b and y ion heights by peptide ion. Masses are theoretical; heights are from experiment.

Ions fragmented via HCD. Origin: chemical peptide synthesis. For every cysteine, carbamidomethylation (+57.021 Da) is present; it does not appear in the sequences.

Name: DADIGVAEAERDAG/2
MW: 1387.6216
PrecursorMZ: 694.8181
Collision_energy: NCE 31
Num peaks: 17
187.0713 25 b2
302.0983 86 b3
415.1823 6 b4
418.2045 9 y4
472.2038 20 b5
547.2471 9 y5
571.2722 9 b6
618.2842 22 y6
747.3268 25 y7
771.3519 2 b8
818.3639 84 y8
842.3890 3 b9
917.4323 18 y9
974.4537 100 y10
1087.5378 10 y11
1127.5327 2 b11
1202.5648 4 y12

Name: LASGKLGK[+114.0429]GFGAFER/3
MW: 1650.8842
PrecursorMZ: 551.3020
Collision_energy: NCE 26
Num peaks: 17
175.1190 1 y1
185.1284 16 b2
272.1605 1 b3
451.2299 2 y3
522.2671 2 y4
537.3087 1 b10++
541.7725 1 y9++
579.2885 9 y5
598.3146 1 y10++
662.3621 2 y11++
690.8727 8 y12++
726.3569 3 y6
734.3888 100 y13++
769.9073 40 y14++
783.3784 7 y7
1082.5377 2 y9
1195.6218 1 y10

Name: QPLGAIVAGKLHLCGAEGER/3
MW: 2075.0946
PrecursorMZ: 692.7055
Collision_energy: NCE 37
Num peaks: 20
175.1190 61 y1
181.0951 19 y3++
226.1186 30 b2
339.2027 14 b3
361.1830 26 y3
514.7325 42 y9++
561.2627 12 y5
571.2746 16 y10++
618.2842 30 y6
663.8328 30 y12++
699.3513 51 y13++
748.8856 39 y14++
778.3148 93 y7
869.4568 14 y17++
891.3989 100 y8
925.9989 14 y18++
1028.4578 86 y9
1141.5419 44 y10
1326.6583 18 y12
1397.6954 23 y13

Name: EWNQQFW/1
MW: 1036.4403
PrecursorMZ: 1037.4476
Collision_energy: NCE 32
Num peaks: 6
205.0972 77 y1
316.1292 100 b2
352.1656 34 y2
430.1721 71 b3
558.2307 63 b4
686.2892 60 b5

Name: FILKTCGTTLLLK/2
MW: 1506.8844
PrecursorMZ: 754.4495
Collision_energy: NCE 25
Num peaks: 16
147.1128 30 y1
260.1969 32 y2
261.1598 74 b2
373.2809 18 y3
374.2438 33 b3
502.3388 14 b4
567.8312 45 y10++
603.3865 13 b5
624.3732 80 y11++
905.5125 34 y8
1006.5601 100 y9
1022.5339 6 b9
1134.6552 30 y10
1135.6180 25 b10
1247.7391 22 y11
1361.7861 6 b12

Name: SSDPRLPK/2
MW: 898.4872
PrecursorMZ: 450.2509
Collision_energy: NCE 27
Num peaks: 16
147.1128 16 y1
175.0713 17 b2
244.1656 13 y2
290.0983 14 b3
305.7054 100 y5++
328.6718 3 b6++
357.2496 3 y3
363.2189 9 y6++
377.1981 4 b7++
406.7349 15 y7++
513.3508 2 y4
543.2521 5 b5
610.4035 87 y5
656.3362 16 b6
725.4304 12 y6
812.4625 4 y7

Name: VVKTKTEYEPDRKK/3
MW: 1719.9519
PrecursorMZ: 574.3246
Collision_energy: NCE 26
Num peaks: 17
147.1128 9 y1
199.1441 25 b2
322.1979 16 y5++
393.7396 5 b7++
431.3089 6 y3
468.2509 7 y7++
532.7722 4 y8++
539.7926 9 b9++
643.3886 27 y5
645.8325 6 b11++
647.3435 8 y10++
697.8674 38 y11++
761.9149 100 y12++
772.4312 8 y6
787.9305 11 b13++
811.4490 13 y13++
935.4945 4 y7

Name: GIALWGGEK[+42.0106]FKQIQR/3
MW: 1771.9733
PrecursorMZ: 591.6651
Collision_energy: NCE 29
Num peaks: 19
171.1128 15 b2
175.1190 2 y1
242.1499 26 b3
303.1775 1 y2
355.2340 4 b4
416.2616 2 y3
495.2982 3 y7++
541.3133 3 b5
544.3202 4 y4
559.8195 1 y8++
588.3302 8 y9++
616.8409 64 y10++
672.4152 3 y5
709.8806 100 y11++
766.4226 26 y12++
801.9412 38 y13++
819.4835 3 y6
989.5891 1 y7
1232.6746 3 y10

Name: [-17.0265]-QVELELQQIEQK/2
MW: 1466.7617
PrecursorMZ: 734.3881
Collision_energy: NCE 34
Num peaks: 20
147.1128 24 y1
211.1077 39 b2
275.1714 30 y2
340.1503 100 b3
387.2112 8 y6++
404.2140 41 y3
443.7533 2 y7++
453.2344 66 b4
517.2980 39 y4
582.2770 43 b5
629.3379 4 y10++
645.3566 37 y5
695.3610 10 b6
773.4152 44 y6
823.4196 1 b7
886.4993 74 y7
951.4782 5 b8
1015.5419 50 y8
1064.5623 1 b9
1128.6259 11 y9

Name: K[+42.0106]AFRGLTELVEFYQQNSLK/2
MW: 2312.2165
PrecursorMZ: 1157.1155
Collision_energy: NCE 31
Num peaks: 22
147.1128 25 y1
242.1499 8 b2
260.1969 12 y2
347.2289 37 y3
461.2718 38 y4
529.8033 29 b9++
579.3375 13 b10++
589.3304 36 y5
643.8588 31 b11++
715.4250 10 b6
717.3890 33 y6
816.4727 9 b7
880.4523 28 y7
945.5153 43 b8
1027.5208 36 y8
1036.5442 11 y17++
1058.5994 46 b9
1156.5634 11 y9
1286.7103 100 b11
1433.7787 47 b12
1596.8420 27 b13
1724.9006 10 b14

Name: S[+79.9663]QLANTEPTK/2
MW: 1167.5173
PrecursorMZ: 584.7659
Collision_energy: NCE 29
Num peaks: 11
147.1128 8 y1
248.1605 4 y2
296.0642 14 b2
345.2133 39 y3
409.1483 12 b3
437.2375 2 y8++
474.2558 6 y4
575.3035 12 y5
689.3464 34 y6
760.3835 100 y7
873.4677 47 y8

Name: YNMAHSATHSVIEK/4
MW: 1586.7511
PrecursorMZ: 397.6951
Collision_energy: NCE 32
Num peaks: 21
147.1128 100 y1
276.1554 57 y2
278.1135 28 b2
356.7030 22 y6++
370.1964 18 y10+++
389.2395 55 y3
393.8754 11 y11+++
407.2269 6 y7++
409.1540 9 b3
437.5556 9 y12+++
442.7455 6 y8++
486.2614 21 y9++
488.3079 21 y4
550.7325 7 b10++
554.7909 29 y10++
575.3399 60 y5
590.3094 15 y11++
712.3988 17 y6
813.4465 7 y7
884.4836 12 y8
971.5156 27 y9

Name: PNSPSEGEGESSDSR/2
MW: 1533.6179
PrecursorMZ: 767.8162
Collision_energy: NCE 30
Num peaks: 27
175.1190 2 y1
212.1030 68 b2
262.1510 58 y2
299.1350 76 b3
377.1779 2 y3
396.1878 2 b4
464.2100 6 y4
483.2198 3 b5
551.2420 20 y5
570.2260 2 y11++
612.2624 7 b6
618.7524 55 y12++
662.2684 39 y13++
669.2839 2 b7
680.2845 5 y6
719.2899 5 y14++
737.3060 39 y7
798.3264 5 b8
866.3486 12 y8
923.3701 57 y9
984.3905 4 b10
1052.4127 20 y10
1139.4447 23 y11
1236.4974 100 y12
1273.4814 12 b13
1323.5295 44 y13
1437.5724 13 y14